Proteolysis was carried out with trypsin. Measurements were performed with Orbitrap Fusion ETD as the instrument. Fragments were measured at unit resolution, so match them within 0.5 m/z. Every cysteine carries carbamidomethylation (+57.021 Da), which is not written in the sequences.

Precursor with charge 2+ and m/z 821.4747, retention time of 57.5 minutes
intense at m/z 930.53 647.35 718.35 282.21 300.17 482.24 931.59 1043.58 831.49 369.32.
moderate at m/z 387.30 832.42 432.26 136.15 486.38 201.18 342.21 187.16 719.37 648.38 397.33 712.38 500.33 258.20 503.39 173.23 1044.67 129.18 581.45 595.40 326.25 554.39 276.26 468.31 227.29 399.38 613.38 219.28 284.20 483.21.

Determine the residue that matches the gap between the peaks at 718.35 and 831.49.
The observed gap, 113.14, agrees with the residue mass of leucine or isoleucine (L/I), 113.08.

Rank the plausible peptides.
VSLADLIVLGGSAAVEK
Chance of being right: 99%

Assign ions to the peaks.
276.26 = y(2), 718.35 = y(8), 831.49 = y(9), 930.53 = y(10), 1043.58 = y(11), 187.16 = b(2), 300.17 = b(3), 486.38 = b(5), 712.38 = b(7), 129.18 = y(1)-H2O, 282.21 = b(3)-H2O, 468.31 = b(5)-H2O, 581.45 = b(6)-H2O, 719.37 = y(8) iso1, 931.59 = y(10) iso1, 1044.67 = y(11) iso1

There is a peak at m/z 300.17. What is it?
At m/z 300.17 the ion is b(3), which denotes the first 3 residues (VSL), charge 1+.